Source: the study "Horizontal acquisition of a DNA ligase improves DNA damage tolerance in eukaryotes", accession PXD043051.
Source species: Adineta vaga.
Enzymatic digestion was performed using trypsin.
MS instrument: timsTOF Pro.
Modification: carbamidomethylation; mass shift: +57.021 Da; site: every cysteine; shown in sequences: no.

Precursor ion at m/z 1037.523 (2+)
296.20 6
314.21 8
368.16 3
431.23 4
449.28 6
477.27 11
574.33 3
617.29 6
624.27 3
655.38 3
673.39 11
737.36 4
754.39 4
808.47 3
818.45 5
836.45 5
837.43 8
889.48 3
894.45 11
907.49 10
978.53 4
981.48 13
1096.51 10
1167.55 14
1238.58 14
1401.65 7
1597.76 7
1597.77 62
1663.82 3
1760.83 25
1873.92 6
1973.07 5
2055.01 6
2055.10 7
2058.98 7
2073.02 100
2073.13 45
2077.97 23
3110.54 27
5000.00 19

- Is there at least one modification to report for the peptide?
  No, nothing to report.

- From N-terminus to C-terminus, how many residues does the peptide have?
  Residues: 19.

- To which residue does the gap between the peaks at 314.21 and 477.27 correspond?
  The step is 163.06; tyrosine (Y) has residue mass 163.06 and matches it.

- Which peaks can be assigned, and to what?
  y7 (837.43), y8 +G (894.45), y9 +S (981.48), y10 +D (1096.51), y11 +A (1167.55), y12 +A (1238.58), y13 +Y (1401.65), y15 +PV (1597.77), y16 +Y (1760.83), y17 +I (1873.92), b3 +LSI (314.21), b4 +Y (477.27), b5 +P (574.33), b6 +V (673.39), b7 +Y (836.45), b8 +A (907.49), b9 +A (978.53), b3-H2O (296.20), b6-H2O (655.38), b7-H2O (818.45), b8-H2O (889.48), a4 (449.28), a7 (808.47), int PVYA (431.23), int PVYAAD (617.29)

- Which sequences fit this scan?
  1) LSIYPVYAADSGPYTMVAR (0.99)

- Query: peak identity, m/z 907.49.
  Assignment for m/z 907.49: b8, i.e. the first 8 residues (LSIYPVYA), charge 1+.